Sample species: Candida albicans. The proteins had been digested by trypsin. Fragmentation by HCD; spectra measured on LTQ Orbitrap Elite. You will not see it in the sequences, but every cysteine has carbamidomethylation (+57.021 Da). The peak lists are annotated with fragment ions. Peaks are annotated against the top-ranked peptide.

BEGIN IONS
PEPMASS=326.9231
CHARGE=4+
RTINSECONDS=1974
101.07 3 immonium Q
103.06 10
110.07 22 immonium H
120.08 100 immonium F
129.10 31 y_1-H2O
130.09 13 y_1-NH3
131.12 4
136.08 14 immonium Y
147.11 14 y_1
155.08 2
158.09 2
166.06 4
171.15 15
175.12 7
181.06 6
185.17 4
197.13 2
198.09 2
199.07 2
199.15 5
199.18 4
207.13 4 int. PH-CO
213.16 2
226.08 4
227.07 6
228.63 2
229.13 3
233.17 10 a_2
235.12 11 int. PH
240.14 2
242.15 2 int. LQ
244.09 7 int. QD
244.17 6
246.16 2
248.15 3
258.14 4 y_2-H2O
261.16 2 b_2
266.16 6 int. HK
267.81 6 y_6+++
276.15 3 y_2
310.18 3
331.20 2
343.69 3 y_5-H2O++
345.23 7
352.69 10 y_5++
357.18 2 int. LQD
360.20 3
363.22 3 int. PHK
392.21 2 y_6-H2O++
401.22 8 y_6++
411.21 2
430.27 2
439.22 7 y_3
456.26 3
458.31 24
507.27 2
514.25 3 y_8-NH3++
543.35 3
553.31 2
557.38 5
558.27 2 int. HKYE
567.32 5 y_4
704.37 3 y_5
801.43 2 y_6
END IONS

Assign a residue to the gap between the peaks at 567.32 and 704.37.
Gap of 137.05 observed, consistent with residue mass 137.06 for histidine (H).

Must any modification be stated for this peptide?
No.

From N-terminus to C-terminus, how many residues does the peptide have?
Peptide length = 10 residues.

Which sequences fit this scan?
- FLQDPHKYEK, probability 0.99

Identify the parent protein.
AAA family ATPase (AFG3, Q5AJC2), residues 305 to 314.

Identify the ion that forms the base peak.
The peak at m/z 120.08 is assigned to immonium F, which represents the immonium ion of phenylalanine.

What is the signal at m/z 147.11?
m/z 147.11 is due to y_1, that is, the last residue (K), charge 1+.